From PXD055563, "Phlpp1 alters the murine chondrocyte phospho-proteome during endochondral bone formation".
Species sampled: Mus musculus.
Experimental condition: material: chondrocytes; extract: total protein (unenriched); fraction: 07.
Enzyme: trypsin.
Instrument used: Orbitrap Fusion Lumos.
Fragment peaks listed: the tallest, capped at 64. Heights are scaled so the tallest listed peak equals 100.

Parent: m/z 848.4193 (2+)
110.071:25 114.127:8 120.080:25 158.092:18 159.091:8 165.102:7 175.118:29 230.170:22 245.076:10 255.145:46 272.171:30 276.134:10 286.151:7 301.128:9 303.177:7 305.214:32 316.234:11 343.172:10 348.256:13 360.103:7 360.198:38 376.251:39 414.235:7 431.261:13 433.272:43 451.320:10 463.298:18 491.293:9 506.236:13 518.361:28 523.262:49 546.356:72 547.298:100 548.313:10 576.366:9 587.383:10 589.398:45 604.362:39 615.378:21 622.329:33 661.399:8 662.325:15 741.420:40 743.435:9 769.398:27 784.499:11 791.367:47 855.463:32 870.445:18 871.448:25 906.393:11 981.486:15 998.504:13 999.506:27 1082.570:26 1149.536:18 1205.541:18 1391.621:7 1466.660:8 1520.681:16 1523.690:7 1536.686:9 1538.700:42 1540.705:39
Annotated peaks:
y1 +R 175.118
y2 +P 272.171
y4 +FQ 547.298
y5 +D 662.325
y6 +E 791.367
y7 +D 906.393
y10 +GLE 1205.541
b1 +[TMTpro]-W 491.293
b2 +G 548.313
b3 +L 661.399
b7 1149.536
y1-NH3 158.092
y2-NH3 255.145
a1 463.298
internal DED 360.103
immonium F 120.080
immonium W 159.091
intact tag 305.214
Putative peptide: [TMTpro]-WGLEDEDFQPR
How sure: confident, 99%
Next best: n/a
Modifications: a TMTpro tag on the N-terminus
Precursor mass error: +0.9 ppm
Bond coverage: 9 of 10
Organism: Mus musculus
Neutral mass: 1694.824 Da
Order not shown by the fragments: F8-Q9